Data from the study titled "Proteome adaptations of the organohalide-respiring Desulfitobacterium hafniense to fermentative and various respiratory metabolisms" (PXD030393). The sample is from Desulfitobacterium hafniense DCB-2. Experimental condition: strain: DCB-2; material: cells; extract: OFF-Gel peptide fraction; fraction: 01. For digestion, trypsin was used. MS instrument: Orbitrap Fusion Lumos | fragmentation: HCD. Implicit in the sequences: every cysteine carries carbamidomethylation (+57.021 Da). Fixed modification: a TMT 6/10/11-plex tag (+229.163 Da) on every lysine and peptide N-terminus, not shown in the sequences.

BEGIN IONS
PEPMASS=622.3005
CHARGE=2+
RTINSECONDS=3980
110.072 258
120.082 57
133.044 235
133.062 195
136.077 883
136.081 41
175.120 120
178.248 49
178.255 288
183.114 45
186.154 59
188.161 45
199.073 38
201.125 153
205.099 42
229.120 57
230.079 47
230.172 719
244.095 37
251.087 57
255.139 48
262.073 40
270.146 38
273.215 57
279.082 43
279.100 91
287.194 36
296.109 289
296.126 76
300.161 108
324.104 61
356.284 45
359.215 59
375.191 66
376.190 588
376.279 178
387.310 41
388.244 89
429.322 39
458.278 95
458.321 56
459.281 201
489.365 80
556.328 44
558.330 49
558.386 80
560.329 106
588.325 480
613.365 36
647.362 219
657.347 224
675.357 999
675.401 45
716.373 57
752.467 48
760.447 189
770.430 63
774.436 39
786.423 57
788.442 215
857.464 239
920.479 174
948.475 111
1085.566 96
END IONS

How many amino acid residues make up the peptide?
The peptide is 9 residues long.

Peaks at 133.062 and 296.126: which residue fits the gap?
The difference is 163.064, which corresponds to tyrosine (Y), residue mass 163.063.

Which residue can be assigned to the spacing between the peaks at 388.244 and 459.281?
It works out to 71.037, which fits alanine (A) (residue mass 71.037).

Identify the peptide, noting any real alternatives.
* GTAESICYN (near certain)

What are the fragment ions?
mz,ion
133.062,y1
296.126,y2
287.194,b1
388.244,b2
459.281,b3
588.325,b4
675.357,b5
788.442,b6
948.475,b7
279.100,y2-NH3
657.347,b5-H2O
770.430,b6-H2O
560.329,a4
647.362,a5
760.447,a6
920.479,a7
133.044,C(cam) immonium
136.077,Y immonium
230.172,cleaved tag